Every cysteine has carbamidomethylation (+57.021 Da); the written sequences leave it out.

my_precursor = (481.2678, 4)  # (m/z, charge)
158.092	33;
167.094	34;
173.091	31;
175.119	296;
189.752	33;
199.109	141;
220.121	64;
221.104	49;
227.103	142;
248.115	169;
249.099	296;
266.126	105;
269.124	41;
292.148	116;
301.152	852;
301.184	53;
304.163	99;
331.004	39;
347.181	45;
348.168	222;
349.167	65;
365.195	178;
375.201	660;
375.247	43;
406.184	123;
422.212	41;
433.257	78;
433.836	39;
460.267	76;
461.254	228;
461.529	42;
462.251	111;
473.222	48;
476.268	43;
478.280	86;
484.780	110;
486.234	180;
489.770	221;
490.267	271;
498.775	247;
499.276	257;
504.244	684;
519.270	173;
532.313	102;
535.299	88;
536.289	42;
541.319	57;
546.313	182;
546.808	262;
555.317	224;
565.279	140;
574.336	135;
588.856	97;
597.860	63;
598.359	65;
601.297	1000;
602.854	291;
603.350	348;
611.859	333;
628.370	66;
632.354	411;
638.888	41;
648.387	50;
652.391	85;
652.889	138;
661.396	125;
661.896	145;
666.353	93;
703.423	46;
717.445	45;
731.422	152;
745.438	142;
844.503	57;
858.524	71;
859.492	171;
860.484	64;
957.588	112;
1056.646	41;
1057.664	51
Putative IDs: no confident match

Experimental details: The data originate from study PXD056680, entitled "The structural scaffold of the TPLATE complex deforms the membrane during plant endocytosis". The biological source of the sample is Arabidopsis thaliana. Proteins were cut into peptides with trypsin.